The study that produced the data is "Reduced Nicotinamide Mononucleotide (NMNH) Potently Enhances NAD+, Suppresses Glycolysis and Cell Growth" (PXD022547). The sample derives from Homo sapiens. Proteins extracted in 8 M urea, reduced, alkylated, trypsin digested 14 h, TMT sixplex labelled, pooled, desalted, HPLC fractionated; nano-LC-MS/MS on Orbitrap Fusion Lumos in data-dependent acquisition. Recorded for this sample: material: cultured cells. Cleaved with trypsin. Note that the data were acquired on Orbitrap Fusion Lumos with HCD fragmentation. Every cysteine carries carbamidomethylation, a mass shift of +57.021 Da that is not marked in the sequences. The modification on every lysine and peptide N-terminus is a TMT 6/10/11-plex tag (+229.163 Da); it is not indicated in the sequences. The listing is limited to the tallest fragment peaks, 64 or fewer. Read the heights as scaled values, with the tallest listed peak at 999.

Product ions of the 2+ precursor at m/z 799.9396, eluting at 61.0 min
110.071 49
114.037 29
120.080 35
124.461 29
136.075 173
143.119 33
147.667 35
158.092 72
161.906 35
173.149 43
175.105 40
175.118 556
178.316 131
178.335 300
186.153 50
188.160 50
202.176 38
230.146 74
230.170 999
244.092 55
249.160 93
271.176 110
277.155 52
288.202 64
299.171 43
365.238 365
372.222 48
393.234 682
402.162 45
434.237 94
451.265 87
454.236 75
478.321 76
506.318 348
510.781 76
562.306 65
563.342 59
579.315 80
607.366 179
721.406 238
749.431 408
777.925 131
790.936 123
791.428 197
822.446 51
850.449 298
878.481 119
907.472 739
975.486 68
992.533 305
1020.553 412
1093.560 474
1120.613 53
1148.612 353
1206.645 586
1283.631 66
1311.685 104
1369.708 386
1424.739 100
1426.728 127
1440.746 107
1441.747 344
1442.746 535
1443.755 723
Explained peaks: 175.118 [y1 +R]; 288.202 [y2 +L]; 451.265 [y3 +Y]; 749.431 [y6 +GIQ]; 878.481 [y7 +E]; 1093.560 [y9 +TN]; 1206.645 [y10 +L]; 393.234 [b1 +Y]; 506.318 [b2 +L]; 607.366 [b3 +T]; 721.406 [b4 +N]; 850.449 [b5 +E]; 907.472 [b6 +G]; 1020.553 [b7 +I]; 1148.612 [b8 +Q]; 1311.685 [b9 +Y]; 158.092 [y1-NH3]; 271.176 [y2-NH3]; 434.237 [y3-NH3]; 975.486 [y8-NH3]; 365.238 [a1]; 478.321 [a2]; 1120.613 [a8]; 790.936 [p-H2O^2]; 791.428 [p-NH3^2]; 244.092 [int. NE]; 249.160 [int. YL-CO]; 277.155 [int. YL]; 299.171 [int. GIQ]; 402.162 [int. TNEG]; 136.075 [imm(Y)]; 230.170 [tag ion]
Proposed sequence: YLTNEGIQYLR [99%]
PTMs: only the fixed ones | Elemental formula: C70[13C]4H116N17[15N]O21 | Explained intensity: 66% | Source protein: Small ribosomal subunit protein eS10 (RPS10, P46783) | Precursor neutral mass: 1597.865 Da